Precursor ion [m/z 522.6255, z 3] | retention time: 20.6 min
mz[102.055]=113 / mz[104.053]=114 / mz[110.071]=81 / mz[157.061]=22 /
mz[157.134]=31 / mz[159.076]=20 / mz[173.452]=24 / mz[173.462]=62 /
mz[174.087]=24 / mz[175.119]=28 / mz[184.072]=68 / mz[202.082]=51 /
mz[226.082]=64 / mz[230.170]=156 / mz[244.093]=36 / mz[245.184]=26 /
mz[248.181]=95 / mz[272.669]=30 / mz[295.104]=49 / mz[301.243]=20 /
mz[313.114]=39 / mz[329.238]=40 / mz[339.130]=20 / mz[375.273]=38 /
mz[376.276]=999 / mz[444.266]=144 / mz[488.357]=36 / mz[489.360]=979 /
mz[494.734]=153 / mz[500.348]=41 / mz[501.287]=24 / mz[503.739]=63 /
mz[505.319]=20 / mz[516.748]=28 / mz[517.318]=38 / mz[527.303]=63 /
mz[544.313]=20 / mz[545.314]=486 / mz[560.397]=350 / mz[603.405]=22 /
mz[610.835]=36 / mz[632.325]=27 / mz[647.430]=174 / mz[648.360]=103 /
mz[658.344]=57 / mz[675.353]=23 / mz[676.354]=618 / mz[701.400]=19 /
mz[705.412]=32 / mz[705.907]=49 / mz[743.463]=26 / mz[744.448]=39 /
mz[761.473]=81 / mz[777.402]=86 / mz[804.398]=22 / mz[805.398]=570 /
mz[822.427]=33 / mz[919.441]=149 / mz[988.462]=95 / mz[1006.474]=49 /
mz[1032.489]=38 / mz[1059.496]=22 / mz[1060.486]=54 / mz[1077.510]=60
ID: [+229.1629]-VDTMENSAIK[+229.1629]
Assignment confidence: confident
Chemical formula: C61[13C]8H118N14[15N]2O22S
Calculated monoisotopic mass: 1564.8536 Da
Precursor mass error: +0.7 ppm
Share of listed intensity explained: 83%
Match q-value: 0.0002
Protein match: Serine/threonine-protein phosphatase with EF-hands 1 (PPEF1, O14829)
Measured neutral mass: 1564.855 Da
Order not fixed by the main ion series: none
Peak annotations:
- 376.276: y1
- 489.360: y2
- 676.354: b4
- 805.398: b5
- 545.314: b3
- 560.397: y3
- 647.430: y4
- 230.170: cleaved tag
- 919.441: b6
- 444.266: b2
- 104.053: imm(M)
- 102.055: imm(E)
- 648.360: a4
- 988.462: b7-H2O
- 777.402: a5
- 761.473: y5
- 184.072: int NS-H2O
- 226.082: int EN-H2O
- 527.303: b3-H2O
- 1077.510: b8
- 658.344: b4-H2O
- 1060.486: b8-NH3
- 202.082: int NS
- 1006.474: b7
- 329.238: b1
- 744.448: y5-NH3
- 517.318: a3
- 244.093: int EN
- 245.184: y2(2+)
- 743.463: y5-H2O
- 174.087: int NS-CO
- 1059.496: b8-H2O
- 301.243: a1
- 159.076: int SA

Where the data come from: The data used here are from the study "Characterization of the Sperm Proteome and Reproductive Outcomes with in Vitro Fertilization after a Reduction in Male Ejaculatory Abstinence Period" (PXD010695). The analysed material came from Homo sapiens. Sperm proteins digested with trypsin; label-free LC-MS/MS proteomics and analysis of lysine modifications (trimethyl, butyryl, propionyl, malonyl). Experimental condition: material: sperm from semen; clinical group: normal. The digesting enzyme was trypsin. MS2 spectra: HCD, acquired on Orbitrap Fusion.